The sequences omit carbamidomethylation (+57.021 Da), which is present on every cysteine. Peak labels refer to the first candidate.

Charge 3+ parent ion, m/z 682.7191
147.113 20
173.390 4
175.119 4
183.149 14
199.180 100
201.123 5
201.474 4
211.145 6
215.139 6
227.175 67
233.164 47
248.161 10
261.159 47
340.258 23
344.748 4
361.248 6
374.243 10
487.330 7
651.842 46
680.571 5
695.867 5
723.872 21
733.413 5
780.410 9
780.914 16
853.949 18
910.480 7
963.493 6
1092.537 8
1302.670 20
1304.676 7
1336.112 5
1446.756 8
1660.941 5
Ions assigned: 147.113 y1 +K, 248.161 y2 +T, 361.248 y3 +L, 733.413 y6 +EKD, 963.493 y8 +TE, 1092.537 y9 +E, 1302.670 y11 +PI, 651.842 y11^2+, 1446.756 y13 +GS, 723.872 y13^2+, 780.410 y14^2+ +I, 853.949 y15^2+ +F, 910.480 y16^2+ +I, 227.175 b2 +LI, 340.258 b3 +I, 487.330 b4 +F, 199.180 a2, 183.149 PI-CO internal, 211.145 PI internal, 215.139 LT internal, 233.164 IF-CO internal, 261.159 IF internal, 374.243 IIF internal, 780.914 y14^2+ isotope
Possible peptides: {"LIIFIGSPIETEEKDLTK": "confident"}
Formula: C94H156N20O30
Matched intensity: 92%
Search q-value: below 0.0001
From protein: 26S proteasome non-ATPase regulatory subunit 4 (TRIADDRAFT_36585, B3S8Y1)
Order not shown by the fragments: G6-S7, P8-I9, T11-E12, E13-D15

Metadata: The biological material was derived from Trichoplax sp. H2. Recorded for this sample: material: whole animals. Digestion was done with trypsin. Instrument = Q Exactive; fragmentation = HCD.